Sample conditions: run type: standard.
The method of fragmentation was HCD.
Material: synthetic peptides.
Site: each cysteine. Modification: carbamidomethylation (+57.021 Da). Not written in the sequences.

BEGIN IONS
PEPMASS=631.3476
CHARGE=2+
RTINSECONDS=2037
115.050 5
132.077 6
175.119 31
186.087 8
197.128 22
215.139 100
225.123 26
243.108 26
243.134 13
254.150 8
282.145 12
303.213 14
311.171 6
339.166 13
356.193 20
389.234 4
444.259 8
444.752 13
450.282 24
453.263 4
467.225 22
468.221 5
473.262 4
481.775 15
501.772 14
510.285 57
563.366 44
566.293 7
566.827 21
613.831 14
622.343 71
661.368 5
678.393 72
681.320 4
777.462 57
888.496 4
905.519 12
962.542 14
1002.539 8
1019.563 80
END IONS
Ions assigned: internal GG = 115.05 | y1 = 175.12 | internal GQ = 186.09 | a2 = 215.14 | b2-H2O = 225.12 | internal GGQ = 243.11 | b2 = 243.13 | b3-H2O = 282.15 | y2 = 303.21 | b4-H2O = 339.17 | internal LGGQ = 356.19 | y6++ = 389.23 | y7-H2O++ = 444.26 | y7-NH3++ = 444.75 | y3 = 450.28 | y7++ = 453.26 | b5-H2O = 467.23 | y8-NH3++ = 473.26 | y8++ = 481.78 | y9-NH3++ = 501.77 | y9++ = 510.29 | y4 = 563.37 | b6-H2O = 566.29 | y10++ = 566.83 | precursor-H2O++ = 622.34 | y5-NH3 = 661.37 | y5 = 678.39 | b7-H2O = 681.32 | y6 = 777.46 | y7-NH3 = 888.50 | y7 = 905.52 | y8 = 962.54 | y9-NH3 = 1002.54 | y9 = 1019.56
Ranked matches:
- ELGGQVDLFKR (near certain, 99%)
Chemical formula: C56H92N16O17
Calculated monoisotopic mass: 1260.6826 Da
Precursor mass error: -1.6 ppm
Explained intensity: 93%
Bonds covered: 10 of 10
Precursor neutral mass: 1260.681 Da